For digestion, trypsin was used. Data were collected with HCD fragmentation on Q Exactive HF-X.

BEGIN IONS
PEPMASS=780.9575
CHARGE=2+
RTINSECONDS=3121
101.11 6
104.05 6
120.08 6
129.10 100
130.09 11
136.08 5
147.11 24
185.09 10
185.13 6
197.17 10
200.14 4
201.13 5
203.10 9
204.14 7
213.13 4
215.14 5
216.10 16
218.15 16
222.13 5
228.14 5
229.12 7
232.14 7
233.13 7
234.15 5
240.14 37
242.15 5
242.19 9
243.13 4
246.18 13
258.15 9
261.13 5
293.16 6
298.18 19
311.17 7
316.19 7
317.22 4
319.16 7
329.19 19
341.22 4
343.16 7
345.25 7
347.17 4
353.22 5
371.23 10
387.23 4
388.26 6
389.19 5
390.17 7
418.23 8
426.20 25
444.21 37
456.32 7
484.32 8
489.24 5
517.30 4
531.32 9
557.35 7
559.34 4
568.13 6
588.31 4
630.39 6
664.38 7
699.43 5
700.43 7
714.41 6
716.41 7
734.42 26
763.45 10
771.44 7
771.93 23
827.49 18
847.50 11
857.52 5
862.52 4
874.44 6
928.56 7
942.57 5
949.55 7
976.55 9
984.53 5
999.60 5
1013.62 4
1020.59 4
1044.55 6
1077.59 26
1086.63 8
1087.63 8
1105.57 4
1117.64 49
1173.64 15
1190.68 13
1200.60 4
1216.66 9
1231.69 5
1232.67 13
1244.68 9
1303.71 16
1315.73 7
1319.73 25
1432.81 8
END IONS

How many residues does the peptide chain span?
Number of residues: 13.

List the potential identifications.
KIEITELPYEVVK
Reliability: very strong
Close rivals: none in contention

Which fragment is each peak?
mz,ion
129.10,y1-H2O
734.42,y6
1077.59,y9
1319.73,y11
147.11,y1
827.49,b7
1190.68,y10
246.18,y2
847.50,y7
130.09,y1-NH3
371.23,b3
242.19,b2
1216.66,b10
976.55,y8
484.32,b4
1432.81,y12
1087.63,b9
390.17,internal PYE
456.32,a4
716.41,y6-H2O
1315.73,b11
345.25,y3
714.41,b6
101.11,a1
489.24,internal PYEV
136.08,Imm-Y
353.22,b3-H2O
588.31,internal PYEVV

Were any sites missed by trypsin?
Missed sites: 1, after K1.